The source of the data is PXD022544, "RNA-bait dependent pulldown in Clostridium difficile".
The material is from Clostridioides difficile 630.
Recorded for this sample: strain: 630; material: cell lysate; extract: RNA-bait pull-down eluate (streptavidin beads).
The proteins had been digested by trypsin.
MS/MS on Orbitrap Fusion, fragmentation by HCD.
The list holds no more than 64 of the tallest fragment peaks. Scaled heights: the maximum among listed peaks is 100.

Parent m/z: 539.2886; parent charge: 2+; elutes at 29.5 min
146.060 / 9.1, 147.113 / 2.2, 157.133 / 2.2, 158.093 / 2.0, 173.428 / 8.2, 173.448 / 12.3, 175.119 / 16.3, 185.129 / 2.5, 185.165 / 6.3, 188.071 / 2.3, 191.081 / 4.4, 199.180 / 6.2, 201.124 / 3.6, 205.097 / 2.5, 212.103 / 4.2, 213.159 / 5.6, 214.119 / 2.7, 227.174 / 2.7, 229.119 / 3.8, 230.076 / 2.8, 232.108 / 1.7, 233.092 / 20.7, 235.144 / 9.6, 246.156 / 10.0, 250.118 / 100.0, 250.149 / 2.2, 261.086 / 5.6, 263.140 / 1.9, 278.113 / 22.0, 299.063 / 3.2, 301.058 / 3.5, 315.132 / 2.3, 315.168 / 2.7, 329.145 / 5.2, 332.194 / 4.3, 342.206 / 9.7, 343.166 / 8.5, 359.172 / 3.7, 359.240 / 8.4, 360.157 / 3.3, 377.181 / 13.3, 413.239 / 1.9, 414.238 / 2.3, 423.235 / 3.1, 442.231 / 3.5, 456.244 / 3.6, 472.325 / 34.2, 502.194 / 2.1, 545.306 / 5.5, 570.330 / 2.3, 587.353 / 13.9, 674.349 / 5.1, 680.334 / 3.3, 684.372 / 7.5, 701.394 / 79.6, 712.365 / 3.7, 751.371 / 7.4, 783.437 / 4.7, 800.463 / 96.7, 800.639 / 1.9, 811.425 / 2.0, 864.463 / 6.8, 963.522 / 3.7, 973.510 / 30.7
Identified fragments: 175.119 (y1) | 246.156 (y2) | 359.240 (y3) | 472.325 (y4) | 587.353 (y5) | 701.394 (y6) | 800.463 (y7) | 963.522 (y8) | 278.113 (b2) | 377.181 (b3) | 158.093 (y1-NH3) | 570.330 (y5-NH3) | 684.372 (y6-NH3) | 783.437 (y7-NH3) | 261.086 (b2-NH3) | 359.172 (b3-H2O) | 360.157 (b3-NH3) | 250.118 (a2) | 157.133 (internal LA-CO) | 185.129 (internal LA) | 199.180 (internal LL-CO) | 201.124 (internal DL-CO) | 214.119 (internal VN) | 227.174 (internal LL) | 229.119 (internal DL) | 230.076 (internal ND) | 235.144 (internal YV-CO) | 263.140 (internal YV) | 329.145 (internal VND) | 413.239 (internal DLLA) | 442.231 (internal VNDL) | 456.244 (internal NDLL)
First choice: NYVNDLLAR
P(correct): 0.99
Not ruled out: none close
Formula: C47H76N14O15
Theoretical neutral mass: 1076.5615 Da
Share of listed intensity explained: 72%
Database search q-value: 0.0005
Protein: asparaginase (ansB, Q182K2)
Organism: Clostridioides difficile
Precursor neutral mass: 1076.563 Da
Order not shown by the fragments: none